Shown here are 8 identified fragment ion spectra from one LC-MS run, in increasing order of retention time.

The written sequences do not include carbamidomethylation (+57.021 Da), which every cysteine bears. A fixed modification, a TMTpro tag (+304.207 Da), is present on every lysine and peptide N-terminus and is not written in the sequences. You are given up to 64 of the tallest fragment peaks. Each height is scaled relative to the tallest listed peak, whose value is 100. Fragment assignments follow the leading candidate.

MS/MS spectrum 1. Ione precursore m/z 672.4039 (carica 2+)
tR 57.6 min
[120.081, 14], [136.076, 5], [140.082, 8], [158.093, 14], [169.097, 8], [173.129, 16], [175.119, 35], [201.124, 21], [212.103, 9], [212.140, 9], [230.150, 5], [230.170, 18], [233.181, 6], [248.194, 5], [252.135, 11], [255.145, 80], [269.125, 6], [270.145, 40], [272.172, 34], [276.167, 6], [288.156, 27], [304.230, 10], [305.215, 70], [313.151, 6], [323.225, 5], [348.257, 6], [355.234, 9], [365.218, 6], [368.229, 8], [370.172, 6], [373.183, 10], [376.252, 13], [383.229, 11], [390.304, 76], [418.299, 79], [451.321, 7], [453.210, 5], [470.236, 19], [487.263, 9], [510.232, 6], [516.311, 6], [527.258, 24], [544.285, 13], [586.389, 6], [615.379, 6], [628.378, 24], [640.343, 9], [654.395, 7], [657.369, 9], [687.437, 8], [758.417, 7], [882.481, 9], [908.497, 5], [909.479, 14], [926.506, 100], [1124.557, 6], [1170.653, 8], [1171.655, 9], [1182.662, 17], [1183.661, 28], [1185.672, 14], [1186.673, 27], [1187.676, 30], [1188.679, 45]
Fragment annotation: y1 +R 175.119 | y2 +T 276.167 | y4 +PN 487.263 | y5 +G 544.285 | y6 +L 657.369 | y7 +T 758.417 | y9 +PA 926.506 | b1 +I 418.299 | b3 +PA 586.389 | b4 +T 687.437 | y1-NH3 158.093 | y3-NH3 373.183 | y4-NH3 470.236 | y5-NH3 527.258 | y6-NH3 640.343 | y9-H2O 908.497 | y9-NH3 909.479 | a1 390.304 | internal PAT-H2O 252.135 | internal GPN 269.125 | internal PAT 270.145 | internal PNT 313.151 | internal GPNT 370.172 | internal PATL 383.229 | intact tag 305.215
Likeliest peptide: IPATLGPNTR
Chance of being right: 99%
Could also be: none in contention
Modified residues: only the fixed ones
Molecular formula: C53[13C]7H103N15[15N]2O17
Bonds covered: 7 of 9
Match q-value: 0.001

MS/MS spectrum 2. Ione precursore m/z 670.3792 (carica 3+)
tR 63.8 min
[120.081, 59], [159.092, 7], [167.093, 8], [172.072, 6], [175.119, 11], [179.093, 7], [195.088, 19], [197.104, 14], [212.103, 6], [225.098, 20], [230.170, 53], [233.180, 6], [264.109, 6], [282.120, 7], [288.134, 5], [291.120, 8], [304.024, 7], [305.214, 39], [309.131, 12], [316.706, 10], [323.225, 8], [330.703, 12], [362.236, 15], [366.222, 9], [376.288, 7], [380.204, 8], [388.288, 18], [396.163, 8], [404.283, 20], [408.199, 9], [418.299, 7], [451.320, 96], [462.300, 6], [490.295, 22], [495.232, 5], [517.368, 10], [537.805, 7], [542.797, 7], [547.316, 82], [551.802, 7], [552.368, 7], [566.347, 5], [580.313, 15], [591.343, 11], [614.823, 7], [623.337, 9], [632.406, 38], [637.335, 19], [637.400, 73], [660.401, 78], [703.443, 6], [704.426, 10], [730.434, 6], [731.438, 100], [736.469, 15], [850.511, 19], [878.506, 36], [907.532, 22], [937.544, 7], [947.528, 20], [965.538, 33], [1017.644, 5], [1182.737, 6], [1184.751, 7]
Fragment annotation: y1 +K 451.320 | y2 +W 637.400 | y3 +V 736.469 | y4 +N 850.511 | y5 +G 907.532 | b1 +G 362.236 | b2 +Q 490.295 | b3 +G 547.316 | b4 +I 660.401 | b5 +A 731.438 | b6 +F 878.506 | b7 +S 965.538 | b8++ +H 551.802 | b9++ +G 580.313 | b10++ +N 637.335 | b7-H2O 947.528 | b8-H2O++ 542.797 | a2 462.300 | a4 632.406 | a5 703.443 | a7 937.544 | internal HG-CO 167.093 | internal GN 172.072 | internal HG 195.088 | internal SH-CO 197.104 | internal SH 225.098 | internal SHG-H2O 264.109 | internal SHG 282.120 | internal HGN 309.131 | internal SHGN 396.163 | internal HGNV 408.199 | immonium F 120.081 | immonium W 159.092 | intact tag 305.214
Likeliest peptide: GQGIAFSHGNVWK
Chance of being right: 99%
Could also be: none in contention
Modified residues: only the fixed ones
Molecular formula: C80[13C]14H143N21[15N]4O23
Bonds covered: 12 of 12
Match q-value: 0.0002
Protein match: Cytochrome P450 2C13, male-specific (Cyp2c13, P20814)
Species: Rattus norvegicus

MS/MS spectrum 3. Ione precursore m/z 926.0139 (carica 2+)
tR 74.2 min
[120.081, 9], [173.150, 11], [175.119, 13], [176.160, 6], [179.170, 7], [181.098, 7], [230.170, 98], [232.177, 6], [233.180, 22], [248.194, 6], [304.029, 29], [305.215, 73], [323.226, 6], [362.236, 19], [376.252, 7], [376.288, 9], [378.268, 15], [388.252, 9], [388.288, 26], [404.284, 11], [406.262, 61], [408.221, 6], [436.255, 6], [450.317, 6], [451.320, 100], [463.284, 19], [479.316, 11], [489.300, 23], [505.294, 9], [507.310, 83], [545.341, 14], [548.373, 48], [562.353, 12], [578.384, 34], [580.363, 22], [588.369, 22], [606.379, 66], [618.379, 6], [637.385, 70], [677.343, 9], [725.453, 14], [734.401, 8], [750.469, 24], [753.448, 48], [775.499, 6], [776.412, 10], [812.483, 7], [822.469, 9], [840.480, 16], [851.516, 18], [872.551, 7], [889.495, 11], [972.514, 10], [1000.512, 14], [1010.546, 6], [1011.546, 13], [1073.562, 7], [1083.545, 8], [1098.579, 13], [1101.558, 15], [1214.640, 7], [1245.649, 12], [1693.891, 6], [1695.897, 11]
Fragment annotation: y1 +K 451.320 | y2 +E 580.363 | y3 +G 637.385 | y4 +L 750.469 | y5 +T 851.516 | y6 +C 1011.546 | y7 +S 1098.579 | y8 +F 1245.649 | b1 +T 406.262 | b2 +T 507.310 | b3 +V 606.379 | b4 +F 753.448 | b5 +S 840.480 | b6 +C 1000.512 | b7 +T 1101.558 | b8 +L 1214.640 | y2-H2O 562.353 | b2-H2O 489.300 | b3-H2O 588.369 | b5-H2O 822.469 | b7-H2O 1083.545 | a1 378.268 | a2 479.316 | a3 578.384 | a4 725.453 | a5 812.483 | a6 972.514 | a7 1073.562 | immonium F 120.081 | intact tag 305.215
Likeliest peptide: TTVFSCTLGEK
Chance of being right: 99%
Could also be: none in contention
Modified residues: only the fixed ones
Molecular formula: C69[13C]14H137N15[15N]4O25S
Bonds covered: 10 of 10
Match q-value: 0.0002
Protein match: Fatty acid-binding protein 5 (Fabp5, P55053)
Species: Rattus norvegicus

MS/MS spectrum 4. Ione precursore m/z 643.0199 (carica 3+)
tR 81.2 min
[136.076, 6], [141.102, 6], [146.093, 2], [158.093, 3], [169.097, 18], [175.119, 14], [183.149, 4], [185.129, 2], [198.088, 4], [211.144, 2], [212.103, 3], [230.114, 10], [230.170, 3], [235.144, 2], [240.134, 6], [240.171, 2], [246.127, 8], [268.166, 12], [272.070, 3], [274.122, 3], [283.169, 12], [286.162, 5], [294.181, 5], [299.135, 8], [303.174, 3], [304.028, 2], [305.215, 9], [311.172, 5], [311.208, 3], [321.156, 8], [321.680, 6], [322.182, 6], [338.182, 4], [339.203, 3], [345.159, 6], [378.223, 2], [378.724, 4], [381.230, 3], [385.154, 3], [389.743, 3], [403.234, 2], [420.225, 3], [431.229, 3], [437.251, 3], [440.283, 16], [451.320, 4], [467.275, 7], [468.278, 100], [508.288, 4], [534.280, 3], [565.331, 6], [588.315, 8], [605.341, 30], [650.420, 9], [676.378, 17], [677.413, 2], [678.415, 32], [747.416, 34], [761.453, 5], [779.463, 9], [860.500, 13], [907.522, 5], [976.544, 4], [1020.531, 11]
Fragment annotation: y1 +R 175.119 | y2 +Y 338.182 | y3 +V 437.251 | y4 +A 508.288 | y5 +P 605.341 | y5++ 303.174 | y6 +A 676.378 | y7 +A 747.416 | y8 +L 860.500 | y9 +C 1020.531 | b1 +Y 468.278 | b2 +P 565.331 | b3 +I 678.415 | b4 +T 779.463 | b5 +Q 907.522 | y1-NH3 158.093 | y2-NH3 321.156 | y3-NH3 420.225 | y5-NH3 588.315 | b4-H2O 761.453 | a1 440.283 | a3 650.420 | internal AP-CO 141.102 | internal AP 169.097 | internal PI-CO 183.149 | internal LA 185.129 | internal PI 211.144 | internal TQ-H2O 212.103 | internal TQ 230.114 | internal AAP 240.134 | internal CL-CO 246.127 | internal PAV 268.166 | internal CL 274.122 | internal AAPA 311.172 | internal APAV 339.203 | internal CLA 345.159 | internal PAVY 431.229 | immonium Y 136.076 | intact tag 305.215
Likeliest peptide: YPITQCLAAPAVYR
Chance of being right: 99%
Could also be: none in contention
Modified residues: only the fixed ones
Molecular formula: C82[13C]7H140N20[15N]2O23S
Bonds covered: 13 of 13
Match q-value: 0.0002
Protein match: medium-chain acyl-CoA ligase (Acsm1, A0A0G2K125)
Species: Rattus norvegicus

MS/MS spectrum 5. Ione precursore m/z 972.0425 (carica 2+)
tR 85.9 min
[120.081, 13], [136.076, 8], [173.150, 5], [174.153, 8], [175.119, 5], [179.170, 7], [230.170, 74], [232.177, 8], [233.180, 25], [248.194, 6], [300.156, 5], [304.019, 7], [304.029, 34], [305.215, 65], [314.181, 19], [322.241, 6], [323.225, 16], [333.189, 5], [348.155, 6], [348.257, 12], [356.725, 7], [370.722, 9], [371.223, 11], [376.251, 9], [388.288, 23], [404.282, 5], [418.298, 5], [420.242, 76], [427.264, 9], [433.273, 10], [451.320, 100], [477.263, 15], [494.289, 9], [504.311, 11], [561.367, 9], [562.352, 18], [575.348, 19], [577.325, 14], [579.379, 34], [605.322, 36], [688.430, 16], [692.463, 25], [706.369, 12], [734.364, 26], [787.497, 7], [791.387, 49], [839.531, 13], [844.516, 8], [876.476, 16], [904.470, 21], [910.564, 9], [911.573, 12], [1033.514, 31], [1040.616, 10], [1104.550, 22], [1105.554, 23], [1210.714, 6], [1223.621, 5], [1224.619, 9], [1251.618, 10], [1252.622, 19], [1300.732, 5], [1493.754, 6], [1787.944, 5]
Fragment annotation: y1 +K 451.320 | y2 +Q 579.379 | y3 +I 692.463 | y4 +F 839.531 | y5 +A 910.564 | b1 +D 420.242 | b2 +G 477.263 | b3 +Q 605.322 | b4 +E 734.364 | b5 +G 791.387 | b6 +I 904.470 | b7 +E 1033.514 | b8 +A 1104.550 | b9 +F 1251.618 | y2-H2O 561.367 | y2-NH3 562.352 | a3 577.325 | a4 706.369 | a6 876.476 | a9 1223.621 | internal EGI 300.156 | internal EAF 348.155 | immonium F 120.081 | intact tag 305.215 | b8 isotope 1105.554
Likeliest peptide: DGQEGIEAFIQK
Chance of being right: 99%
Could also be: none in contention
Modified residues: only the fixed ones
Molecular formula: C74[13C]14H141N17[15N]4O27
Bonds covered: 11 of 11
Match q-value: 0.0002

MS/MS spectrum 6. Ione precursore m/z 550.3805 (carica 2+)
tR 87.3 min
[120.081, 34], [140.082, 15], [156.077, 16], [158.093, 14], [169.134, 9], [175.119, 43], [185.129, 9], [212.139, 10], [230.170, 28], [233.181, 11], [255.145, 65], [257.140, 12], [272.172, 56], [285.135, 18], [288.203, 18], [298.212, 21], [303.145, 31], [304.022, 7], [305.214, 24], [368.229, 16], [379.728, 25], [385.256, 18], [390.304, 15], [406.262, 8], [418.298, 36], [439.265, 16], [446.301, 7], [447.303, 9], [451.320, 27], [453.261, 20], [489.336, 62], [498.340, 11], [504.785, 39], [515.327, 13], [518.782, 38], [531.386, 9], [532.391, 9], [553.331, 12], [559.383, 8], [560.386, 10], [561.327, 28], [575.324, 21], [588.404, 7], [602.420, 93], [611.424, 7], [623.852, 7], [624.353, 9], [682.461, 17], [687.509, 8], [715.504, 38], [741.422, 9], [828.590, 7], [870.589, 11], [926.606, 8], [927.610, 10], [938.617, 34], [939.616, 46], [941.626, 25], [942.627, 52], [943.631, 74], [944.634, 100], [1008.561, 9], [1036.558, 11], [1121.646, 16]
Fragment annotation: y1 +R 175.119 | y2 +P 272.172 | y3 +L 385.256 | y4 +I 498.340 | y5 +L 611.424 | y6 +A 682.461 | b1 +L 418.298 | b2 +A 489.336 | b3 +L 602.420 | b4 +I 715.504 | b5 +L 828.590 | y1-NH3 158.093 | y2-NH3 255.145 | y3-NH3 368.229 | a1 390.304 | a4 687.509 | internal ALI 298.212 | intact tag 305.214
Likeliest peptide: LALILPR
Chance of being right: 98%
Could also be: none in contention
Modified residues: only the fixed ones
Molecular formula: C46[13C]7H95N11[15N]2O11
Bonds covered: 6 of 6
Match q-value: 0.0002

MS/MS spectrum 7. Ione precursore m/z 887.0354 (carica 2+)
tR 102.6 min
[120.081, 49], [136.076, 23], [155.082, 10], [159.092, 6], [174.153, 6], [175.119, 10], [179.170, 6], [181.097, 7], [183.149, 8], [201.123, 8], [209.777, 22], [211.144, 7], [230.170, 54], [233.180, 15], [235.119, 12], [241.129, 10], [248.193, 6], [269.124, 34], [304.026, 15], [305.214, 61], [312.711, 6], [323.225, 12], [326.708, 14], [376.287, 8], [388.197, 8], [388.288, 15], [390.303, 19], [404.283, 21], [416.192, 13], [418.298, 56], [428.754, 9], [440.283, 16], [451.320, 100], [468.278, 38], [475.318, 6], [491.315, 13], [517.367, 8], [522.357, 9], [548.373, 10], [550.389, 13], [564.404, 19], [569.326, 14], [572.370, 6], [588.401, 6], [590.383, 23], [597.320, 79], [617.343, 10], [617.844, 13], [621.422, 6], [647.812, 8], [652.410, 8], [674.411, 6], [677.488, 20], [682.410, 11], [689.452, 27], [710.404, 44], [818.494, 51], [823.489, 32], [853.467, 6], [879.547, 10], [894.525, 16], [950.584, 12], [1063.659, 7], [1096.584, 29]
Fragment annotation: y1 +K 451.320 | y2 +L 564.404 | y3 +L 677.488 | y5 +SD 879.547 | y6 +A 950.584 | y7 +L 1063.659 | b1 +Y 468.278 | b2 +E 597.320 | b3 +I 710.404 | b4 +L 823.489 | b5 +A 894.525 | b7 +SD 1096.584 | a2 569.326 | a3 682.410 | immonium Y 136.076 | intact tag 305.214
Likeliest peptide: YEILASDLLK
Chance of being right: 99%
Could also be: none in contention
Modified residues: only the fixed ones
Molecular formula: C70[13C]14H139N13[15N]4O23
Bonds covered: 8 of 9
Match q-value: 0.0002

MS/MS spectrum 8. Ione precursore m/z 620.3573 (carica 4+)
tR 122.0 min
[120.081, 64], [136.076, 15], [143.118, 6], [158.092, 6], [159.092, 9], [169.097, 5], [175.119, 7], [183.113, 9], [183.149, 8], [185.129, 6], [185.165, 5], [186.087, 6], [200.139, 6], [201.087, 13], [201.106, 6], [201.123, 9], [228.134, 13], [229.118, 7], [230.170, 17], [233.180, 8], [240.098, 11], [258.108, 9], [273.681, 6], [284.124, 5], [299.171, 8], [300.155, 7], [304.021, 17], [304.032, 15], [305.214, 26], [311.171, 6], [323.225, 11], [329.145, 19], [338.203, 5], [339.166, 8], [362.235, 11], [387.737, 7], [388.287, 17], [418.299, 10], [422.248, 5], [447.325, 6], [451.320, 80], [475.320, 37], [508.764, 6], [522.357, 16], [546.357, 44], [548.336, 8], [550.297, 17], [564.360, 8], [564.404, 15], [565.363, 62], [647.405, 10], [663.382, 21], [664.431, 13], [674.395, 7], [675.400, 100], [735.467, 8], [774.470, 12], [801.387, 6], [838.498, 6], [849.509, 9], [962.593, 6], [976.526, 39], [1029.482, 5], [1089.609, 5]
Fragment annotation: y1 +K 451.320 | y2 +N 565.363 | y3 +V 664.431 | y4 +A 735.467 | y5 +N 849.509 | y6 +L 962.593 | b1 +G 362.235 | b2 +L 475.320 | b3 +A 546.357 | b4 +E 675.400 | b5 +V 774.470 | b7 +SD 976.526 | b8 +I 1089.609 | y2-NH3 548.336 | y3-NH3 647.405 | a2 447.325 | internal NA-CO 158.092 | internal LA 185.129 | internal NA 186.087 | internal QV-CO 200.139 | internal AE 201.087 | internal EV-CO 201.123 | internal QV 228.134 | internal EV 229.118 | internal EQ-H2O 240.098 | internal EQ 258.108 | internal LNA 299.171 | internal AEV 300.155 | internal AEQ 329.145 | intact tag 305.214
Likeliest peptide: GLAEVSDIAEQVLNAVNK
Chance of being right: 99%
Could also be: none in contention
Modified residues: only the fixed ones
Molecular formula: C96[13C]14H186N24[15N]4O35
Bonds covered: 13 of 17
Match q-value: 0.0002
Protein match: Retinoid-inducible serine carboxypeptidase (Scpep1, Q920A6)
Species: Rattus norvegicus

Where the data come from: Sample origin: Rattus norvegicus. Recorded for this sample: strain: Wistar (RjHan:WI), male; material: liver; fraction: 1. The digestion used trypsin. These are HCD spectra acquired on Q Exactive HF.